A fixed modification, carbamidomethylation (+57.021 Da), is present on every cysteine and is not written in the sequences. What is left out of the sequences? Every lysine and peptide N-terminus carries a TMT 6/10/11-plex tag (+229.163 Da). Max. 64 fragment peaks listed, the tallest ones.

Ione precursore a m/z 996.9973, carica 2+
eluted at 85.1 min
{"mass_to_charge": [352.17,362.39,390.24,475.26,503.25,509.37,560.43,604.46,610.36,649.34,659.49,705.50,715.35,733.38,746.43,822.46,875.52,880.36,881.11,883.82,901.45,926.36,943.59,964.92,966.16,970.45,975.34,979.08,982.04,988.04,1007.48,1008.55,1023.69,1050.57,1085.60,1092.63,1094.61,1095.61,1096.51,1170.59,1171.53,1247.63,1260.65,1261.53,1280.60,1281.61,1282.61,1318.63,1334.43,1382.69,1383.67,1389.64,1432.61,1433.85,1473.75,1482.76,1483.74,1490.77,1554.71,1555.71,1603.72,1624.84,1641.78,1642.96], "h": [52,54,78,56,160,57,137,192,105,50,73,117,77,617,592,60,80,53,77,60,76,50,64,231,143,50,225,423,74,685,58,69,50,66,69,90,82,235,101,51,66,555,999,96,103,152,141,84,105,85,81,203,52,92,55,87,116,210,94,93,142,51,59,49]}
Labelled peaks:
390.24 → b1
475.26 → a2
503.25 → b2
604.46 → y5 or b3
705.50 → a4
715.35 → b4-H2O
733.38 → b4
746.43 → y7
901.45 → b6
970.45 → b7-H2O
988.04 → precursor-H2O(2+)
1092.63 → y11
1247.63 → b10
1260.65 → y13
1261.53 → y13 iso1
1318.63 → b11
1389.64 → y14 or b12
1473.75 → y15-NH3
1490.77 → y15
1603.72 → y16
Proposed peptides:
1. CLTEPASGSDAASIQTR - confident
PTMs: only the fixed ones
Monoisotopic mass: 1991.9785 Da
Precursor mass error: +0.8 ppm
Intensity explained: 55%
Bonds covered: 6 of 16
Protein match: Complex I assembly factor ACAD9, mitochondrial (Acad9, Q8JZN5)
Protein's organism: Mus musculus
Order not fixed by the main ion series: T3-E4, P5-A6, S7-D10, A12-R17

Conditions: The biological material was derived from Mus musculus. Conditions of this sample: strain: NIH3T3; material: cell lysate; extract: biotinylated 20(S)-hydroxycholesterol probe pulldown; method: TMT6plex labelling, real-time search. Digestion was done with trypsin. Ions fragmented via CID. Fragment tolerance: 0.5 m/z.